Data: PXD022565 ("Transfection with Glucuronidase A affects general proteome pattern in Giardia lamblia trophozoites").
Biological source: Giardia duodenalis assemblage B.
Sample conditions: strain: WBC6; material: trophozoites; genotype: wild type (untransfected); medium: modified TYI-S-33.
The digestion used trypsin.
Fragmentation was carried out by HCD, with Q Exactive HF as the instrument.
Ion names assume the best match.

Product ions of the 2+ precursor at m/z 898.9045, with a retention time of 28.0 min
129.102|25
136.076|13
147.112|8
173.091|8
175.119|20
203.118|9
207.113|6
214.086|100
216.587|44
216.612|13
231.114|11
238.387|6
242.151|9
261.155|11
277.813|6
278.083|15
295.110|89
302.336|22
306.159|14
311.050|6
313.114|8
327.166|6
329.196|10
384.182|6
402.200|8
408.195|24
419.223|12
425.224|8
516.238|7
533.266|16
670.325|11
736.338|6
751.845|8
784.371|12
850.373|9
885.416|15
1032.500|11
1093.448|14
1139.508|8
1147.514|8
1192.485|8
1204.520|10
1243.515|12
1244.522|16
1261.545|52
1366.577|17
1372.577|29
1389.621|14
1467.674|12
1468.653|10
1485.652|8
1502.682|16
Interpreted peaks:
b_2: 295.110
y_13: 1261.545
y_14-17: 1372.577
y_1-18: 129.102
b_3: 408.195
y_6: 533.266
y_13-17: 1244.522
y_15: 1502.682
y_9: 885.416
y_14: 1389.621
y_5: 419.223
y_8: 784.371
y_10: 1032.500
b_2-64: 231.114
y_3: 261.155
y_7: 670.325
y_12: 1204.520
int IQ: 242.151
y_11: 1147.514
y_15(2+): 751.845
y_5-17: 402.200
y_15-17: 1485.652
y_1: 147.112
y_6-17: 516.238
y_8-17(2+): 384.182
Best hit: FM(ox)IQGGDFTNHNGTGGK
Assignment confidence: 0.99
Modified residues: oxidation on M2 | Monoisotopic mass: 1795.7948 Da | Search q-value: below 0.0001